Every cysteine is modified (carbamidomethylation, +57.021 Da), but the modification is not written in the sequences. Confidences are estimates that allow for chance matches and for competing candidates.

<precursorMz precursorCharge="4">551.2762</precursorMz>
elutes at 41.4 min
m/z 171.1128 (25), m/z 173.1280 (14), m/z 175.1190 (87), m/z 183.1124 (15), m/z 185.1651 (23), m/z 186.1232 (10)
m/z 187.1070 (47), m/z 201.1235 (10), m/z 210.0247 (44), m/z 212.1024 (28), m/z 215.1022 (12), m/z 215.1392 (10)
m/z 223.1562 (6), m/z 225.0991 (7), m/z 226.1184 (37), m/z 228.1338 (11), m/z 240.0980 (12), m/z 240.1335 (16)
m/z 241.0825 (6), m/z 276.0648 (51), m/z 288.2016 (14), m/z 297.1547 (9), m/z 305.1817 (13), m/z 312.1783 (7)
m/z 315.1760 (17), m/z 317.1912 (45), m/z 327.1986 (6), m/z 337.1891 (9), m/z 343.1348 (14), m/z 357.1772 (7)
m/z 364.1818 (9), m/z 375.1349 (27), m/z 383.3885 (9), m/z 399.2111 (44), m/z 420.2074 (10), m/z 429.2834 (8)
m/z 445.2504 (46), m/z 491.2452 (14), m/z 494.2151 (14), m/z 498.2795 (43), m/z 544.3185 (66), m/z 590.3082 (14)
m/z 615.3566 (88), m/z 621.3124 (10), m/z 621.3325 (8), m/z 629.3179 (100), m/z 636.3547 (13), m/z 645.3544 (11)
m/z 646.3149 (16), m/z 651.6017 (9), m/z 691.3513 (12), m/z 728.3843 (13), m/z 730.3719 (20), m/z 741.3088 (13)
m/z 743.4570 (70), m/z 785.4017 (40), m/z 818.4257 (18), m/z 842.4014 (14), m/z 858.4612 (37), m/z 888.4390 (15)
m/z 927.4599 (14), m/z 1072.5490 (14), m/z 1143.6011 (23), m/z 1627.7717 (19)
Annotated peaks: y1 (175.12); y3 (317.19); internal-VQE (357.18); internal-CDV (375.13); y4 (445.25); y5 (544.32); y6 (615.36); y12(2+) (636.35); y7 (743.46); y15-NH3(2+) (785.40); y11 (1143.60)
Possible peptides:
* ICDVQEADKADVDKAVQAAR (very likely)
PTMs: only the fixed ones; Calculated monoisotopic mass: 2201.0746 Da; Precursor error: +0.5 ppm; Explained intensity: 34%; Bond coverage: 8 of 19; Order not fixed by the main ion series: I1-D8, A10-D13

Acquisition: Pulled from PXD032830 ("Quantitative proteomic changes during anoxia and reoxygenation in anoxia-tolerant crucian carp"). Recorded for this sample: organism: Carassius carassius. Digestion of the proteins employed trypsin. Mass spectrometer: Q Exactive.